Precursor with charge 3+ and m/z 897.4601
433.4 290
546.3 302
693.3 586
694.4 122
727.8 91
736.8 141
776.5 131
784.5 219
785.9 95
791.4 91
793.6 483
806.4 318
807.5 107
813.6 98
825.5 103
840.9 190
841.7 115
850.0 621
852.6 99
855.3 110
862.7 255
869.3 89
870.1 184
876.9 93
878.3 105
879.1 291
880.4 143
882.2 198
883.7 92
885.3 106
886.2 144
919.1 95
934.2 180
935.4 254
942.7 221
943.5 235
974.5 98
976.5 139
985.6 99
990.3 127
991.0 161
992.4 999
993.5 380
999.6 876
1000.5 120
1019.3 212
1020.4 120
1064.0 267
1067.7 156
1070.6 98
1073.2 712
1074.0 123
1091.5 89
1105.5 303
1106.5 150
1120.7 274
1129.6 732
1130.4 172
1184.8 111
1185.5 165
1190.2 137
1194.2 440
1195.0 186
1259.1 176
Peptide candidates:
  RQELIESVSDADEILGEIFLEER 90%
Elemental formula: C116H188N30O43; Calculated monoisotopic mass: 2689.3447 Da; Precursor mass error: +5.1 ppm; Explained intensity: 59%; Bond coverage: 9 of 22; Protein: Elongation factor G, mitochondrial (BEMITA_LOCUS8967, A0A9P0AGG0); Neutral mass: 2689.358 Da; Order taken from the database: R1-E13, E22-R23
Peak labels:
- y8, 992.4
- b18²⁺, 999.6
- b20²⁺, 1129.6
- b19²⁺, 1073.2
- b15²⁺, 850.0
- y5, 693.3
- b14²⁺, 793.6
- b21²⁺, 1194.2
- y8 13C, 993.5
- y6, 806.4
- y9, 1105.5
- y4, 546.3
- b20-H2O²⁺, 1120.7
- b19-H2O²⁺, 1064.0
- y7, 935.4
- b14-H2O²⁺, 784.5
- b15-H2O²⁺, 840.9
- y9 13C, 1106.5
- b13²⁺, 736.8
- y5 13C, 694.4
- y6 13C, 807.5
- y8-H2O, 974.5
- b13-H2O²⁺, 727.8

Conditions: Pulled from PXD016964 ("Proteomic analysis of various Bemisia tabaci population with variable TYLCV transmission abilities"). Sample: Bemisia tabaci. Sample details: material: whole adult insects; medium: cotton seedlings. The protease here was trypsin. Instrument of acquisition: LTQ Orbitrap Velos. Fragments were measured at unit resolution, so match them within 0.5 m/z.